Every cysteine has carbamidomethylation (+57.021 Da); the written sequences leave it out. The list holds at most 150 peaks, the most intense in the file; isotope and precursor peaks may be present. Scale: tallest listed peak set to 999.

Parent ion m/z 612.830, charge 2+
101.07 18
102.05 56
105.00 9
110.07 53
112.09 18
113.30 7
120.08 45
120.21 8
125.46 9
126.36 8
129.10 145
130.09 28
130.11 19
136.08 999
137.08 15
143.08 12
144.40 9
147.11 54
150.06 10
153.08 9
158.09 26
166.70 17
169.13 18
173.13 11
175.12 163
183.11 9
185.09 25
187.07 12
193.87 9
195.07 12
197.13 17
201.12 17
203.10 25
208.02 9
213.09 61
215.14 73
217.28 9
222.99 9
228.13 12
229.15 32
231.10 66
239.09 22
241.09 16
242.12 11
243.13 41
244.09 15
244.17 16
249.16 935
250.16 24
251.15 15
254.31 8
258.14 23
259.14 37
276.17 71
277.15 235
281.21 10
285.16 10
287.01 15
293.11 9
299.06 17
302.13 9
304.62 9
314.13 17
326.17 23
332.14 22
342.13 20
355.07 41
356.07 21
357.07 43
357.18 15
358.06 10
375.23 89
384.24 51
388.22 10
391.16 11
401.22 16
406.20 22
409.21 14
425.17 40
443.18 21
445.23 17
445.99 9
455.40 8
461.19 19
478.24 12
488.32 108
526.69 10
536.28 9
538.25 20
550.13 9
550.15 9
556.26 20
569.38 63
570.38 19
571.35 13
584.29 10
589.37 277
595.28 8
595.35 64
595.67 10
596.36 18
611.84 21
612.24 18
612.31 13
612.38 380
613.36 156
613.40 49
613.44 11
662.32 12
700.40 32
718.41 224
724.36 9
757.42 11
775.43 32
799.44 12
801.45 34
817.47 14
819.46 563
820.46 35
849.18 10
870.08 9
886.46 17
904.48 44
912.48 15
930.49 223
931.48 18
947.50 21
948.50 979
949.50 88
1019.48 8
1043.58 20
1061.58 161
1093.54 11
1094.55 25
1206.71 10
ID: YLETETLVTR (prob. 99%)
PTMs: none
Bonds covered: 9 of 9
Source protein: Translin (TSN, Q15631)
Position in protein: 107-116
Observed mass: 1223.645 Da
Order taken from the database: none
Fragment assignments:
102.05 immonium E
112.09 immonium R-NH3
136.08 immonium Y
137.08 immonium Y 13C
158.09 y(1)-NH3
173.13 internal-VT-CO
175.12 y(1)
183.11 internal-VT-H2O
197.13 internal-TL-H2O
201.12 internal-VT
203.10 internal-ET-CO
213.09 internal-ET-H2O
215.14 internal-TL
231.10 internal-ET
243.13 internal-LE
249.16 a(2)
250.16 a(2) 13C
276.17 y(2)
277.15 b(2)
314.13 internal-TET-H2O
332.14 internal-TET
375.23 y(3)
401.22 y(7)-H2O++
406.20 b(3)
445.23 internal-TETL
461.19 internal-ETET
488.32 y(4)
571.35 y(5)-H2O
589.37 y(5)
700.40 y(6)-H2O
718.41 y(6)
801.45 y(7)-H2O
819.46 y(7)
820.46 y(7) 13C
930.49 y(8)-H2O
931.48 b(8)-H2O
948.50 y(8)
949.50 y(8) 13C
1043.58 y(9)-H2O
1061.58 y(9)

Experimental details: The sample material stems from Homo sapiens. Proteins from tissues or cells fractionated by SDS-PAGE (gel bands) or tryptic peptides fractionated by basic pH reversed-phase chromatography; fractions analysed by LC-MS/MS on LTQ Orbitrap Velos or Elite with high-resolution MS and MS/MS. Sample details: clinical group: histologically normal; time: adult; material: lung; extract: basic reversed-phase peptide fractionation; method: basic reversed-phase fractionation, LTQ Orbitrap Velos; fraction: 04. Fragmentation | HCD.